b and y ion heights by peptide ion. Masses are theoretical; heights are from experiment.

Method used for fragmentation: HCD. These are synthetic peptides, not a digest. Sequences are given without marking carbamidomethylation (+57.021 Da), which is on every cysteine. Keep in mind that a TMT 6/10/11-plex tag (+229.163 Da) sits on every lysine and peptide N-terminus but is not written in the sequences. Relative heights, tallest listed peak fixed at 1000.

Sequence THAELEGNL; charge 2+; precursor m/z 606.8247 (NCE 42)
132.102: 20 [y1]
246.145: 30 [y2]
331.218: 150 [b1]
334.682: 1000 [b4(2+)]
391.224: 210 [b5(2+)]
455.745: 70 [b6(2+)]
468.277: 490 [b2]
484.256: 30 [b7(2+)]
539.314: 290 [b3]
668.357: 580 [b4]
781.441: 100 [b5]
910.483: 50 [b6]
967.505: 30 [b7]

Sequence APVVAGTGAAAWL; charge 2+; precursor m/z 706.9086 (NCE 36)
132.102: 91 [y1]
301.207: 364 [b1]
318.181: 500 [y2]
398.260: 45 [b2]
497.328: 455 [b3]
596.397: 1000 [b4]
667.434: 727 [b5]
724.456: 455 [b6]
825.503: 227 [b7]
882.525: 318 [b8]
953.562: 500 [b9]
1024.599: 682 [b10]
1095.636: 636 [b11]

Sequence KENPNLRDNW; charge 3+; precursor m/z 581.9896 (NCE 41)
205.097: 100 [y1]
294.218: 100 [b1(2+)]
358.739: 430 [b2(2+)]
415.760: 1000 [b3(2+)]
464.287: 150 [b4(2+)]
521.308: 970 [b5(2+)]
577.850: 260 [b6(2+)]
590.268: 60 [y4]
703.352: 150 [y5]
716.471: 60 [b2]
770.436: 50 [b9(2+)]
817.395: 130 [y6]
830.514: 100 [b3]
914.448: 660 [y7]
1028.491: 240 [y8]
1041.609: 50 [b5]
1157.533: 220 [y9]

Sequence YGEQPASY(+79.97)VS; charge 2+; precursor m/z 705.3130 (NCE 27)
205.118: 440 [y2]
393.234: 10 [b1]
448.148: 20 [y3]
535.180: 100 [y4]
579.298: 80 [b3]
703.270: 170 [y6]
707.356: 900 [b4]
804.409: 20 [b5]
875.446: 1000 [b6]
962.478: 190 [b7]
1205.508: 1000 [b8]

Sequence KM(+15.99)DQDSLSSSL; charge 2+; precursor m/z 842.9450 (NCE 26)
219.134: 70 [y2]
306.166: 30 [y3]
393.198: 30 [y4]
546.792: 1000 [b5(2+)]
587.428: 40 [b1]
590.308: 190 [b6(2+)]
593.314: 50 [y6]
646.850: 610 [b7(2+)]
690.366: 700 [b8(2+)]
733.882: 690 [b9(2+)]
777.398: 700 [b10(2+)]
836.400: 180 [y8]
849.490: 260 [b3]
1092.576: 50 [b5]
1292.692: 40 [b7]